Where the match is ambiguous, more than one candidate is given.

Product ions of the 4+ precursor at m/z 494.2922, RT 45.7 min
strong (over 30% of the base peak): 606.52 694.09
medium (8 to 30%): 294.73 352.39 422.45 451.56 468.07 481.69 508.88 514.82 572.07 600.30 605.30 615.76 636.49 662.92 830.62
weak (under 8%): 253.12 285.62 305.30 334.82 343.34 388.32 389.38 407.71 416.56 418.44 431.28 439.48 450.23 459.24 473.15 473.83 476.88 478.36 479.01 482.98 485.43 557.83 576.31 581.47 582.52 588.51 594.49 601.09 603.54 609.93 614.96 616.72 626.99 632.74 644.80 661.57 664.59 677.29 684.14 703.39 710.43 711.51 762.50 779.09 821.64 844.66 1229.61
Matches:
1. (+304.21)-LYEK(+304.21)EDHK(+304.21), very high
Modifications: a TMTpro tag on the N-terminus, a TMTpro tag on K4 and a TMTpro tag on K8; Chemical formula: C71[13C]21H147N15[15N]6O25; Precursor error: -0.3 ppm; Intensity explained: 35%; From protein: Gamma-crystallin C (Crygc, Q61597); Residues whose order the peaks leave open: none
Fragment annotation:
  294.73 y2(2+)
  352.39 y3(2+)
  418.44 b1
  422.45 y5(3+)
  451.56 y1
  508.88 b7(3+)
  572.07 b4(2+)
  581.47 b2
  588.51 y2
  636.49 b5(2+)
  694.09 b6(2+)
  710.43 b3
  711.51 b3 iso1

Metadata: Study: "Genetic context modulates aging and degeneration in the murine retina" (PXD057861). The biological source of the sample is Mus musculus. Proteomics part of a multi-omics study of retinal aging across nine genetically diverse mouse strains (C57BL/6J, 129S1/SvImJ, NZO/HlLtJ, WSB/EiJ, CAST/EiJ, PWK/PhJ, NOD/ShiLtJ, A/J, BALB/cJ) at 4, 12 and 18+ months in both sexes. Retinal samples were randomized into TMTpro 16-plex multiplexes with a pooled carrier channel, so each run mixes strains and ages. Sample conditions: material: retina; mixed conditions: nine mouse strains at 4, 12 and 18 months, both sexes, plus pooled carrier channel. Proteins were subjected to digestion with trypsin. Fragmentation by CID; spectra measured on Orbitrap Eclipse. Fragment masses are of low resolution, good to about 0.5 m/z.